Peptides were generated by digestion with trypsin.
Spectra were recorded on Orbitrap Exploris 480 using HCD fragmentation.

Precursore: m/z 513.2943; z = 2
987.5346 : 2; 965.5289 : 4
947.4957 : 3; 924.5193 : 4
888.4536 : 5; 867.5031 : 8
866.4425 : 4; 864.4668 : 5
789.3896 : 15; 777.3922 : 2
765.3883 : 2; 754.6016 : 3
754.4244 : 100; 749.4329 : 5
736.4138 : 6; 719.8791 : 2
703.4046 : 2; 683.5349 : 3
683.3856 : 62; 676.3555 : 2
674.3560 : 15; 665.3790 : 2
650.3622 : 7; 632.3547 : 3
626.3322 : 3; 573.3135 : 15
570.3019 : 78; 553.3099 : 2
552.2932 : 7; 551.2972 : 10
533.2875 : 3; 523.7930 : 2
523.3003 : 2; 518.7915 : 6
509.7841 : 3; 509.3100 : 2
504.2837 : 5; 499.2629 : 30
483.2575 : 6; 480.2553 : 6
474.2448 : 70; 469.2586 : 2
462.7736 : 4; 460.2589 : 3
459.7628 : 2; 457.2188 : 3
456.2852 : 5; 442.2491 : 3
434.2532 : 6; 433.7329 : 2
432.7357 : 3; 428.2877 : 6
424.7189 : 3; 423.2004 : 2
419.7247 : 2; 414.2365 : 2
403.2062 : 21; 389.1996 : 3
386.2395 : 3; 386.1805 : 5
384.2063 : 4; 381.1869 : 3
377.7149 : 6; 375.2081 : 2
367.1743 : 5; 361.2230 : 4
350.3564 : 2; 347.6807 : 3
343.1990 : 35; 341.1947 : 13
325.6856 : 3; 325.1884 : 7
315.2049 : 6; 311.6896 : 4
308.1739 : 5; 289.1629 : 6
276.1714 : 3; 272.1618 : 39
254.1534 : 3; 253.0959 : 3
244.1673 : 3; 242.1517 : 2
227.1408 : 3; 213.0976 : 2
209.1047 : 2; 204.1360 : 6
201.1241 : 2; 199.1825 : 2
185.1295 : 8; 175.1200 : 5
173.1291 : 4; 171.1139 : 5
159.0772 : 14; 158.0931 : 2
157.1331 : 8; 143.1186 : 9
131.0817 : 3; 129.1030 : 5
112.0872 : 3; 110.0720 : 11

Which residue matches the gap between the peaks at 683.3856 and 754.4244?
The difference is 71.0388, which corresponds to alanine (A), residue mass 71.0371.

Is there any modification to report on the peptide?
No.

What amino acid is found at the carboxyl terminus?
Residue: lysine (K).

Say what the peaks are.
* 204.1360 = y2
* 341.1947 = y3
* 442.2491 = y4
* 499.2629 = y5
* 570.3019 = y6
* 683.3856 = y7
* 754.4244 = y8
* 377.7149 = y8^2
* 867.5031 = y9
* 434.2532 = y9^2
* 924.5193 = y10
* 462.7736 = y10^2
* 159.0772 = b2
* 272.1618 = b3
* 343.1990 = b4
* 456.2852 = b5
* 129.1030 = y1-H2O
* 552.2932 = y6-H2O
* 665.3790 = y7-H2O
* 736.4138 = y8-H2O
* 254.1534 = b3-H2O
* 325.1884 = b4-H2O
* 509.3100 = b6-H2O
* 131.0817 = a2
* 244.1673 = a3
* 315.2049 = a4
* 428.2877 = a5
* 504.2837 = prec-H2O^2
* 157.1331 = int(IA-CO)
* 185.1295 = int(IA)
* 242.1517 = int(GIA)
* 367.1743 = int(AGTH)
* 110.0720 = immonium H

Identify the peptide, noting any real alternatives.
TGIAIAGTHGK
Certainty: near certain, 99%
Probably co-isolated: VAHDKVVDTVANGGR (3+), giving b2 171.1139, y1 175.1200, y3 289.1629, b3 308.1739, y4 403.2062, b4 423.2004, y5 474.2448, b5 551.2972, y6 573.3135, b6 650.3622, y7 674.3560, b7 749.4329, y8 789.3896, b8 864.4668, y9 888.4536